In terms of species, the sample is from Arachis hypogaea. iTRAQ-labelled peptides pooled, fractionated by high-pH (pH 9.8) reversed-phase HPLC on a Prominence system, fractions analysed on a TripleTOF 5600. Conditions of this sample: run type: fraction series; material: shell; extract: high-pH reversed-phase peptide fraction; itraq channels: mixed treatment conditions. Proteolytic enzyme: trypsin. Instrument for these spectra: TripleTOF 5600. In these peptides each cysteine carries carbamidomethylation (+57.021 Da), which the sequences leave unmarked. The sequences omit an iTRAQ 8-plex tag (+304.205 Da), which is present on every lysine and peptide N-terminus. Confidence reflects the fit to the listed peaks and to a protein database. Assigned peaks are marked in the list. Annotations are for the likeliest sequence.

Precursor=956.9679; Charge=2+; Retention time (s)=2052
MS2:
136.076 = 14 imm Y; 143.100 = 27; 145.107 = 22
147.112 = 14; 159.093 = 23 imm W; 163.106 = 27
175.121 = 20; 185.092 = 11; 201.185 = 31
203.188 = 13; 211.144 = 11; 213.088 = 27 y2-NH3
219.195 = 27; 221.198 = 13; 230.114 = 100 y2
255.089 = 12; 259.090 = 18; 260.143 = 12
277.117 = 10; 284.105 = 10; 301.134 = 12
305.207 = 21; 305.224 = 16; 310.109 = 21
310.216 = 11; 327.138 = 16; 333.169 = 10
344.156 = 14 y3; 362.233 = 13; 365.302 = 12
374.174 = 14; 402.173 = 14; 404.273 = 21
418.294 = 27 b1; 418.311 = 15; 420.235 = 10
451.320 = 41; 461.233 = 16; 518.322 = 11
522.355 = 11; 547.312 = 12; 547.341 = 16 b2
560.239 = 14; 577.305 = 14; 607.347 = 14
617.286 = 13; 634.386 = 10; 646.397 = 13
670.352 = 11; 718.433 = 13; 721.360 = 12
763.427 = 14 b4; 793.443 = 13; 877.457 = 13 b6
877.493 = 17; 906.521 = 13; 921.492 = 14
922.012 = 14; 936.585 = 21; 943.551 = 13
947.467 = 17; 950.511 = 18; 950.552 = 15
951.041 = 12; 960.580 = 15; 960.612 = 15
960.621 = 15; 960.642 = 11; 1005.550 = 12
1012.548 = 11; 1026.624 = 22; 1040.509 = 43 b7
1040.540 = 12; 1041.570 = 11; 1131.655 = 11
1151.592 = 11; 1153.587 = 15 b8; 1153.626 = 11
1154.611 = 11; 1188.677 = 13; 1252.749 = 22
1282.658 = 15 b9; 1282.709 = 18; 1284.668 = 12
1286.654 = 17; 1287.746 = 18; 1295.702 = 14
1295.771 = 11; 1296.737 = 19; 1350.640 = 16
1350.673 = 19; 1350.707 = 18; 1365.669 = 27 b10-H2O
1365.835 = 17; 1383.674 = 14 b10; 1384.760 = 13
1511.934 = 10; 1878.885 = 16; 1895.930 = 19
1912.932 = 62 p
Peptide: IESEGGYIETWNPN
Certainty: 50%
Alternative assignments: LESEGGYIETWNPN [50%]
Mass alone cannot separate the I and L versions.
Observed mass: 1911.921 Da